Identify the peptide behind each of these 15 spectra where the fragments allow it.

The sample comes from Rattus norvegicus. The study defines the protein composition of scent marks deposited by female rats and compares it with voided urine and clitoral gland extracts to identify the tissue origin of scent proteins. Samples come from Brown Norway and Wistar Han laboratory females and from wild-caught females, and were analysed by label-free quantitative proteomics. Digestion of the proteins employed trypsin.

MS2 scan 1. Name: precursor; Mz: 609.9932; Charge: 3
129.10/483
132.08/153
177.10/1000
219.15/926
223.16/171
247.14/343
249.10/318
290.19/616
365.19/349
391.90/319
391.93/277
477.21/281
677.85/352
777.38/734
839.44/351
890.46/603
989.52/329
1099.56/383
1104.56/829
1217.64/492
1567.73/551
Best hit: VFVQHIDVLEN[Ammonia-loss]SLGFK (outside chance)
Observed mass: 1826.958 Da
Explained peaks:
777.38: y(7)
890.46: y(8)
989.52: y(9)
1104.56: y(10)
1217.64: y(11)
677.85: y(12)++
247.14: b(2)
839.44: b(7)
129.10: y(1)-H2O
219.15: a(2)
365.19: int VQH

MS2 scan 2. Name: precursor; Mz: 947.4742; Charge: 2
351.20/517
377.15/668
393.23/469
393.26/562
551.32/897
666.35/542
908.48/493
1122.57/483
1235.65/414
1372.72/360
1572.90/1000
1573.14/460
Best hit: VFM[Oxidation]QHIDVLEN[Deamidated]SLGFK (probable)
Backbone bonds with an ion: 7 of 15; Observed mass: 1892.934 Da
Explained peaks:
351.20: y(3)
551.32: y(5)
666.35: y(6)
908.48: y(8)
1122.57: y(10)
1235.65: y(11)
1372.72: y(12)

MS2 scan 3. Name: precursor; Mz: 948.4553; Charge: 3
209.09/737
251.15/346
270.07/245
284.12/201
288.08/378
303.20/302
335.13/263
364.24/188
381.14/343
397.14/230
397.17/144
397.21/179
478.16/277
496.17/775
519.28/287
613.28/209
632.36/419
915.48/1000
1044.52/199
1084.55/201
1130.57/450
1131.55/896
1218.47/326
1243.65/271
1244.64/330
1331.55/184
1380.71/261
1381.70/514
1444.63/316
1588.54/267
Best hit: QPGDDYSNDLMLLHLSQ[Deamidated]PADITDGVK (probable)
Backbone bonds with an ion: 9 of 25; Observed mass: 2842.344 Da
Explained peaks:
303.20: y(3)
519.28: y(5)
632.36: y(6)
915.48: y(9)
1044.52: y(10)
1131.55: y(11)
1244.64: y(12)
1381.70: y(13)
1084.55: y(20)++
209.09: b(2)-NH3
381.14: b(4)-NH3
496.17: b(5)-NH3
1218.47: b(11)-H2O
1331.55: b(12)-H2O
1444.63: b(13)-H2O
251.15: int LH
284.12: int PAD
288.08: int GDD
364.24: int LLH
397.21: int PADI
613.28: int PADITD

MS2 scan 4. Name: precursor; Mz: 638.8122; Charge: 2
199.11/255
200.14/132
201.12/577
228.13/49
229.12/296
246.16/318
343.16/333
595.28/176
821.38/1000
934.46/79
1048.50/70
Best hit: DINLPESFDAR (secure)
Backbone bonds with an ion: 5 of 10; Observed mass: 1275.610 Da
Explained peaks:
246.16: y(2)
595.28: y(5)
821.38: y(7)
934.46: y(8)
1048.50: y(9)
229.12: b(2)
343.16: b(3)
201.12: a(2)
200.14: int IN-CO
228.13: int IN

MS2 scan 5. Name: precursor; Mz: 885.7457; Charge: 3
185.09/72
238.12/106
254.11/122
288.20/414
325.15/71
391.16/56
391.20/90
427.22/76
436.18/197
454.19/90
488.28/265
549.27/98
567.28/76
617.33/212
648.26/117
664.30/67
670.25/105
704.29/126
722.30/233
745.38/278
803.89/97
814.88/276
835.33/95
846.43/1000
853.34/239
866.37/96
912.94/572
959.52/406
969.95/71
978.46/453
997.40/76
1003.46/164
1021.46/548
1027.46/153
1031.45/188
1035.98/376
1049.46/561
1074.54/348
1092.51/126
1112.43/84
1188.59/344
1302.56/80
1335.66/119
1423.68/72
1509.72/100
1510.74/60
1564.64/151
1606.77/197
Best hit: ESGPTLDMPVPSSFNDITQEAELR with a sodium ion in place of a proton (+21.982 Da) (unlocalised) (probable)
Observed mass: 2654.215 Da
Explained peaks:
288.20: y(2)
488.28: y(4)
617.33: y(5)
745.38: y(6)
846.43: y(7)
959.52: y(8)
1074.54: y(9)
1188.59: y(10)
1335.66: y(11)
1509.72: y(13)
1606.77: y(14)
803.89: y(14)++
1035.98: y(18)++
1092.51: y(19)++
722.30: b(7)
853.34: b(8)
1049.46: b(10)
1027.46: y(18)-NH3++
454.19: b(5)-H2O
567.28: b(6)-H2O
704.29: b(7)-H2O
835.33: b(8)-H2O
1031.45: b(10)-H2O
1302.56: b(13)-H2O
1021.46: a(10)
185.09: int PS
436.18: int SSFN
648.26: int PSSFND

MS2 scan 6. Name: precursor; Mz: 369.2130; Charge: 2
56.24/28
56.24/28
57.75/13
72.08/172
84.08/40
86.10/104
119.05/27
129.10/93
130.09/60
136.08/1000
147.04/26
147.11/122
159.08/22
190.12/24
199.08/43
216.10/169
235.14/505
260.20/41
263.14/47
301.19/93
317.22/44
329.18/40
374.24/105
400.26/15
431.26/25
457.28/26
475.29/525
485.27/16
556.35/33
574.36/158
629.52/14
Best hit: YVTGGLK (secure)
Backbone bonds with an ion: 6 of 6; Observed mass: 736.411 Da
Explained peaks:
147.11: y(1)
260.20: y(2)
317.22: y(3)
374.24: y(4)
475.29: y(5)
574.36: y(6)
263.14: b(2)
129.10: y(1)-H2O
130.09: y(1)-NH3
457.28: y(5)-H2O
556.35: y(6)-H2O
235.14: a(2)
159.08: int TG
216.10: int TGG
329.18: int TGGL
72.08: immonium V
84.08: immonium K-NH3
86.10: immonium L/I
136.08: immonium Y

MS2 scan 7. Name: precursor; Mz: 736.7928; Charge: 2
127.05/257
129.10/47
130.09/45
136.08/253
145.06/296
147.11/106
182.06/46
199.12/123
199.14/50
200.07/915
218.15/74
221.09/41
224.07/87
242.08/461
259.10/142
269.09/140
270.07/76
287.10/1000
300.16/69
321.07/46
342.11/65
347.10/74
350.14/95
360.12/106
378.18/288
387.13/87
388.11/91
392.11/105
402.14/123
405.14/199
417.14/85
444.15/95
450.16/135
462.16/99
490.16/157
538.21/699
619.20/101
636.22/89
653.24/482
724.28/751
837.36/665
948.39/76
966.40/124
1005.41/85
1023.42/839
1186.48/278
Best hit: D[Carbamidomethyl]NYGELADC[Carbamidomethyl]C[Carbamidomethyl]AK (uncertain); alternatively [Carbamidomethyl]-DNYGELADC[Carbamidomethyl]C[Carbamidomethyl]AK (outside chance)
These differ only in where the modification sits.
Observed mass: 1471.571 Da
Explained peaks for the leading candidate:
147.11: y(1)
218.15: y(2)
378.18: y(3)
538.21: y(4)
653.24: y(5)
724.28: y(6)
837.36: y(7)
966.40: y(8)
1023.42: y(9)
1186.48: y(10)
287.10: b(2)
450.16: b(3)
636.22: b(5)
129.10: y(1)-H2O
130.09: y(1)-NH3
948.39: y(8)-H2O
1005.41: y(9)-H2O
269.09: b(2)-H2O
270.07: b(2)-NH3
490.16: b(4)-NH3
619.20: b(5)-NH3
145.06: a(1)
259.10: a(2)
221.09: int YG
300.16: int GEL
321.07: int C[Carbamidomethyl]C[Carbamidomethyl]
347.10: int ADC[Carbamidomethyl]
350.14: int YGE
392.11: int C[Carbamidomethyl]C[Carbamidomethyl]A
136.08: immonium Y

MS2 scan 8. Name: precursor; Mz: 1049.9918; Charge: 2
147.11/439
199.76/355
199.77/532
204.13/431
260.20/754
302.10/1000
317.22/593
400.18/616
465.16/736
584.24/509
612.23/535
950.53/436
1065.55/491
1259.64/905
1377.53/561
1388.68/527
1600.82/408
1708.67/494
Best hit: DGEYFVEH[Carbamidomethyl]DGGNTFTILK (favoured)
Observed mass: 2097.969 Da
Explained peaks:
147.11: y(1)
260.20: y(2)
950.53: y(9)
1065.55: y(10)
1259.64: y(11)
1388.68: y(12)
302.10: b(3)
465.16: b(4)
612.23: b(5)
1377.53: b(12)
1708.67: b(15)-H2O
584.24: a(5)

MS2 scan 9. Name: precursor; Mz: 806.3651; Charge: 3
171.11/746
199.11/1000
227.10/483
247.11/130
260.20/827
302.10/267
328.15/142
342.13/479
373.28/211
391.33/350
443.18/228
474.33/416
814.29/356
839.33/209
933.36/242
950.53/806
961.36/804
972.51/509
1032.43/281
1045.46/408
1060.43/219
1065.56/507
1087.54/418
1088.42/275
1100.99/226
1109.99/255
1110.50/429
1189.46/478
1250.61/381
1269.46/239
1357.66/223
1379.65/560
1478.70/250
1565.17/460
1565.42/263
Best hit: TPEDGEYFVEYDGGNTFTILK + a sodium ion in place of a proton (+21.982 Da) (site open) (probable)
Observed mass: 2416.073 Da
Explained peaks:
260.20: y(2)
373.28: y(3)
474.33: y(4)
950.53: y(9)
1065.56: y(10)
1357.66: y(12)
1045.46: y(18)++
1109.99: y(19)++
199.11: b(2)
328.15: b(3)
443.18: b(4)
814.29: b(7)
961.36: b(8)
1060.43: b(9)
1189.46: b(10)
1100.99: y(19)-H2O++
171.11: a(2)
933.36: a(8)
1032.43: a(9)
227.10: int PE
302.10: int EDG
342.13: int PED
1110.50: y(19)++ 13C

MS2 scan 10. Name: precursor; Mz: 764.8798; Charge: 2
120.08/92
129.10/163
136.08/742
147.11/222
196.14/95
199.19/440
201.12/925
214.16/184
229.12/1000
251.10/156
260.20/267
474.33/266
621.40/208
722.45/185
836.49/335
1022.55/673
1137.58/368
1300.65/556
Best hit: VEYDGENTFTILK (secure)
Backbone bonds with an ion: 9 of 12; Observed mass: 1527.745 Da
Explained peaks:
147.11: y(1)
260.20: y(2)
474.33: y(4)
621.40: y(5)
722.45: y(6)
836.49: y(7)
1022.55: y(9)
1137.58: y(10)
1300.65: y(11)
229.12: b(2)
129.10: y(1)-H2O
201.12: a(2)
120.08: immonium F
136.08: immonium Y

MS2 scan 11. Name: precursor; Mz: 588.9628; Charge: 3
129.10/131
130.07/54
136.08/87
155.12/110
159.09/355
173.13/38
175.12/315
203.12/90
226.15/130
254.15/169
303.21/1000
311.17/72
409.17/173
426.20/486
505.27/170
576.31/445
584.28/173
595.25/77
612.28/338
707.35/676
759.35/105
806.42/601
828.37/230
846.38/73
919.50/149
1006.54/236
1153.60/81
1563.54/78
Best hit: [Delta:H(2)C(2)]-LNGDWFSIVMASDKR (probable)
Backbone bonds with an ion: 12 of 14; Observed mass: 1763.867 Da
Explained peaks:
175.12: y(1)
303.21: y(2)
505.27: y(4)
576.31: y(5)
707.35: y(6)
806.42: y(7)
919.50: y(8)
1006.54: y(9)
1153.60: y(10)
254.15: b(2)
311.17: b(3)
426.20: b(4)
612.28: b(5)
759.35: b(6)
846.38: b(7)
409.17: b(4)-NH3
595.25: b(5)-NH3
828.37: b(7)-H2O
226.15: a(2)
584.28: a(5)
159.09: immonium W

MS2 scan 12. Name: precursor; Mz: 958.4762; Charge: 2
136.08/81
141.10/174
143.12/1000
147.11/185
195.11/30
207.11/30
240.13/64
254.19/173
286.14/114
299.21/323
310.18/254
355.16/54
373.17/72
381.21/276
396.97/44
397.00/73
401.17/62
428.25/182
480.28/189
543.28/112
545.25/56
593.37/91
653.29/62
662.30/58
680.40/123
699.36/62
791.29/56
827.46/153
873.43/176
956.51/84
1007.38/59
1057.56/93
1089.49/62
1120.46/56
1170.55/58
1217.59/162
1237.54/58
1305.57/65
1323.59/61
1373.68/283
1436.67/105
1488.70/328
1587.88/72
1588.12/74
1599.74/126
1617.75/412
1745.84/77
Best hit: IK[Carboxymethyl]ENGVC[Carbamidomethyl]TEFSLVAYK (favoured)
Observed mass: 1914.938 Da
Explained peaks:
147.11: y(1)
310.18: y(2)
381.21: y(3)
480.28: y(4)
593.37: y(5)
680.40: y(6)
827.46: y(7)
956.51: y(8)
1057.56: y(9)
1217.59: y(10)
1373.68: y(12)
543.28: b(4)
699.36: b(6)
1089.49: b(9)
545.25: b(9)++
1323.59: b(11)
662.30: b(11)++
1436.67: b(12)
1599.74: y(14)-NH3
1305.57: b(11)-H2O
653.29: b(11)-H2O++
136.08: immonium Y

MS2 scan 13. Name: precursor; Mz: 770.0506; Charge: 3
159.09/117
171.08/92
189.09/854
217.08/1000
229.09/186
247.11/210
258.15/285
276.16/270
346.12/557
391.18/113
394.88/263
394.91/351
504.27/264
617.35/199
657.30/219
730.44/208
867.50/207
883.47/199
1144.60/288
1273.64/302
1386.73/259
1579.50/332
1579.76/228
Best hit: SEEYQTALLENYHLILDEK (secure)
Backbone bonds with an ion: 11 of 18; Observed mass: 2307.130 Da
Explained peaks:
276.16: y(2)
391.18: y(3)
504.27: y(4)
617.35: y(5)
730.44: y(6)
867.50: y(7)
1144.60: y(9)
1273.64: y(10)
1386.73: y(11)
217.08: b(2)
346.12: b(3)
258.15: y(2)-H2O
189.09: a(2)

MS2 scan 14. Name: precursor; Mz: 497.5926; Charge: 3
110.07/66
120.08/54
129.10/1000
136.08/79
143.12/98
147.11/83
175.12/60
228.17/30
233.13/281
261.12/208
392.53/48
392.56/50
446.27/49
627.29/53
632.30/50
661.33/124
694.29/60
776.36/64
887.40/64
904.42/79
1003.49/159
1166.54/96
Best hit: VKPYVQDHFTEK (secure)
Backbone bonds with an ion: 7 of 11; Observed mass: 1489.756 Da
Explained peaks:
147.11: y(1)
661.33: y(5)
776.36: y(6)
904.42: y(7)
1003.49: y(8)
1166.54: y(9)
632.30: y(10)++
228.17: b(2)
129.10: y(1)-H2O
887.40: y(7)-NH3
110.07: immonium H
120.08: immonium F
136.08: immonium Y

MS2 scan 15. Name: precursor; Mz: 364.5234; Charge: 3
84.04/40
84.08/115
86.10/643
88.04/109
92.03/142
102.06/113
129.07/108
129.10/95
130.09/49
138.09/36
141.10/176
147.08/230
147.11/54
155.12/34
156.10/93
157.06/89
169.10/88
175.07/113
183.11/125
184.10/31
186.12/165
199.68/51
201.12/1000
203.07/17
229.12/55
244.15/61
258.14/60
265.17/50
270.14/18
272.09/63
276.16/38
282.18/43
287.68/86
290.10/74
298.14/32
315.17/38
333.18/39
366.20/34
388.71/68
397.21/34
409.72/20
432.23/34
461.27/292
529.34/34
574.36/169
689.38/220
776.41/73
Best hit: DLSSDIK[Carbamidomethyl]EK (uncertain); alternatively DLSSDIKE[Carbamidomethyl]K (outside chance)
These differ only in where the modification sits.
Observed mass: 1090.548 Da
Explained peaks for the leading candidate:
147.11: y(1)
276.16: y(2)
461.27: y(3)
574.36: y(4)
287.68: y(4)++
689.38: y(5)
776.41: y(6)
388.71: y(6)++
432.23: y(7)++
229.12: b(2)
129.10: y(1)-H2O
130.09: y(1)-NH3
258.14: y(2)-H2O
298.14: b(3)-H2O
88.04: a(1)
201.12: a(2)
147.08: int SS-CO
157.06: int SS-H2O
175.07: int SS
203.07: int SD
272.09: int SSD-H2O
290.10: int SSD
315.17: int K[Carbamidomethyl]E
84.04: immonium E-H2O
84.08: immonium K-NH3
86.10: immonium L/I
102.06: immonium E